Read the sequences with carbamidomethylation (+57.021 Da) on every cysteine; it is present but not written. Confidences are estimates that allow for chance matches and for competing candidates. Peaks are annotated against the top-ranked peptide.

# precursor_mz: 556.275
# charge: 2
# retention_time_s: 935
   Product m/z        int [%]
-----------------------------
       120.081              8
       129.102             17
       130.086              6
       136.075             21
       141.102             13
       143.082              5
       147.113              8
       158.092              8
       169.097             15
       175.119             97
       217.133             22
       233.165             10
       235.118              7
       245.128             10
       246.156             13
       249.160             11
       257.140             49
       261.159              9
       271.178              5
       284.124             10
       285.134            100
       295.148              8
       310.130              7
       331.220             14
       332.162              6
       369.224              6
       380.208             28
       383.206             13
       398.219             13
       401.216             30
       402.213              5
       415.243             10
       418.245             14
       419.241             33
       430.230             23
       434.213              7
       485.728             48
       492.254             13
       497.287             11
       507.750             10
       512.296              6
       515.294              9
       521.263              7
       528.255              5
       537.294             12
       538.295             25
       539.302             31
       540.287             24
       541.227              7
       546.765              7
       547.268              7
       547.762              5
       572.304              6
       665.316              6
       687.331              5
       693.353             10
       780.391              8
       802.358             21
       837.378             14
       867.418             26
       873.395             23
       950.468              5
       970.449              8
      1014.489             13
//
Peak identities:
mz,ion
175.12,y1 +R
419.24,y3 +PF
693.35,y5 +HH
780.39,y6 +S
867.42,y7 +S
434.21,y7^2
1014.49,y8 +F
507.75,y8^2
245.13,b2 +PF
332.16,b3 +S
158.09,y1-17
402.21,y3-17
217.13,a2
547.27,precursor-18^2
547.76,precursor-17^2
120.08,immonium F
Possible peptides:
1) PFSSHHPFR [0.99]
Mods: none; Formula: C52H70N16O12; Intensity explained: 27%; Protein: Cystatin fetuin-A-type domain-containing protein (ahsg1, A0A8P4FWC9); Organism: Dicentrarchus labrax; Termini: one end was not made by the enzyme

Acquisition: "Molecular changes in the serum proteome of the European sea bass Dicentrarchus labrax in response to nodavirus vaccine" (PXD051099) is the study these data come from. The sample derives from Dicentrarchus labrax. Digestion: trypsin. MS used: Orbitrap Exploris 480.